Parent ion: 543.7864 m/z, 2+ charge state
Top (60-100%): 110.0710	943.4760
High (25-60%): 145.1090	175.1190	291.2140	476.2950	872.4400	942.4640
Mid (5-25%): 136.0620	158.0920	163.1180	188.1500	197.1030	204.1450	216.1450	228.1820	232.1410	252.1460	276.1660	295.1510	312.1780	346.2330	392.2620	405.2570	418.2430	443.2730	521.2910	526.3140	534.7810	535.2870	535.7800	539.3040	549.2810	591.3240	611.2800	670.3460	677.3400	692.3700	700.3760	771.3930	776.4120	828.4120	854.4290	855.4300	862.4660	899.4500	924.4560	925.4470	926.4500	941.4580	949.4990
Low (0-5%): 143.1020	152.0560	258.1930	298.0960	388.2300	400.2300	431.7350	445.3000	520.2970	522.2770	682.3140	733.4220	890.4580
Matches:
- (itraq4)-SYTDANK(itraq4) (almost certain, 99%)
Mods: an iTRAQ 4-plex tag on the N-terminus and an iTRAQ 4-plex tag on K7
Share of listed intensity explained: 22%
Cleavages seen: 6 of 6
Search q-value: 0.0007
Peptide ends: one end was not made by the enzyme
Residues the ladder does not order: none
Matched peaks: whole tag 145.1090, a1 204.1450, b1 232.1410, y1 291.2140, y2-NH3 388.2300, y2 405.2570, y3 476.2950, parent-H2O 2+ 534.7810, y4 591.3240, b4 611.2800, b5 682.3140, y5 692.3700, y6 855.4300

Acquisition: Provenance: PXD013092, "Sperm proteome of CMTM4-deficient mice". Sample: Mus musculus. Experimental condition: material: sperm; itraq mix: Cmtm4 knockout and wild type. Digestion was done with trypsin. Acquisition instrument: Q Exactive.